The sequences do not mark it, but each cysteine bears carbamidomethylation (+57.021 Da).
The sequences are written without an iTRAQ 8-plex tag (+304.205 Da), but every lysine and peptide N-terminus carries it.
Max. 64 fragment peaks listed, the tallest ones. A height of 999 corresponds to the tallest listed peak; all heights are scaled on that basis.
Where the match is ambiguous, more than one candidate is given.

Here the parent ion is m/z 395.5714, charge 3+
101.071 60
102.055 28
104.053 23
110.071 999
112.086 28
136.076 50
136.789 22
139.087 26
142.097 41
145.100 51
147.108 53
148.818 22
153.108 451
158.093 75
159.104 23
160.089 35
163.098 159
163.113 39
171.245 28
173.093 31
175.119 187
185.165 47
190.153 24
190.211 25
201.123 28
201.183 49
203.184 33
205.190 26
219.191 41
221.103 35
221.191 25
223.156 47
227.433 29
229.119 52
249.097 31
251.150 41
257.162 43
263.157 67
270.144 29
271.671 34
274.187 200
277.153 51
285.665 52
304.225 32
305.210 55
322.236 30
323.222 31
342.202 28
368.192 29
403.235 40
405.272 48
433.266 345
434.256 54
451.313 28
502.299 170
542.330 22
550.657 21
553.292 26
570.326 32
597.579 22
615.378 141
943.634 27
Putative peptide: QHLVEVR
Match probability: 0.98
Chemical formula: C45[13C]7H89N16[15N]O14
Calculated mass: 1183.6980 Da
Mass error: -4.8 ppm
Matched intensity: 60%
Backbone bonds with an ion: 6 of 6
Neutral mass: 1183.692 Da
Ion assignments:
101.071 → Q immonium
102.055 → E immonium
110.071 → H immonium
112.086 → R-NH3 immonium
158.093 → y1-NH3
175.119 → y1
201.123 → VE-CO internal
223.156 → HL-CO internal
229.119 → VE internal
251.150 → HL internal
257.162 → y2-NH3
274.187 → y2
277.153 → b2-NH3²⁺
285.665 → b2²⁺
305.210 → tag ion
342.202 → LVE internal
403.235 → y3
405.272 → a1
433.266 → b1
502.299 → y4
542.330 → a2
570.326 → b2
615.378 → y5

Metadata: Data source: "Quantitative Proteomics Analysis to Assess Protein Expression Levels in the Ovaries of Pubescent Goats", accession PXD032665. Source organism: Capra hircus. Recorded for this sample: strain: Anhui white goat; material: ovary; itraq mix: prepubertal and pubertal ovaries. Peptides were generated by digestion with trypsin. The instrument in this experiment was Q Exactive HF.